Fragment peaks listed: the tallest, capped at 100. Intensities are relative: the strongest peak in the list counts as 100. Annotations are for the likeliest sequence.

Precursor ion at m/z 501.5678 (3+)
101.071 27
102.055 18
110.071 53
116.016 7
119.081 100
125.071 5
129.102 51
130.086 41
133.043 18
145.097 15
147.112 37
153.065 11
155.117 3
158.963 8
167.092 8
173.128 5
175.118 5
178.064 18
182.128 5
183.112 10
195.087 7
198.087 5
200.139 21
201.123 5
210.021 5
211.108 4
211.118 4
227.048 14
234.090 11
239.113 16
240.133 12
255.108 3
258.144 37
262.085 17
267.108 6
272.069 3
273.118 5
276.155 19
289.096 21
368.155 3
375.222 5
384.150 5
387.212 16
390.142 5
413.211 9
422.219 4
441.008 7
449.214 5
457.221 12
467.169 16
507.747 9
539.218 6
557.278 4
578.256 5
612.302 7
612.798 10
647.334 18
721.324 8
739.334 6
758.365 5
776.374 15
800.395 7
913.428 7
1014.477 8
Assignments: [(147.112, "y1 +K"), (276.155, "y2 +E"), (375.222, "y3 +V"), (647.334, "y6 +GNT"), (776.374, "y7 +E"), (913.428, "y8 +H"), (457.221, "y8(2+)"), (1014.477, "y9 +T"), (507.747, "y9(2+)"), (557.278, "y10(2+) +V"), (262.085, "b2 +TC(cam)"), (390.142, "b3 +Q"), (129.102, "y1-H2O"), (130.086, "y1-NH3"), (258.144, "y2-H2O"), (758.365, "y7-H2O"), (612.302, "y11-H2O(2+)"), (612.798, "y11-NH3(2+)"), (234.090, "a2"), (255.108, "internal GNT-H2O"), (273.118, "internal GNT"), (368.155, "internal THE"), (101.071, "imm. Q"), (102.055, "imm. E"), (110.071, "imm. H"), (133.043, "imm. C(cam)")]
Top candidate: TC(cam)QVTHEGNTVEK
Conf.: confident
Precursor error: -1.0 ppm | Intensity explained: 52% | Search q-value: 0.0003 | Precursor neutral mass: 1501.682 Da

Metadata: The sample is from Rattus norvegicus. Recorded for this sample: method: nanoLC-MS/MS, data-dependent acquisition, label-free. The digest was prepared with trypsin.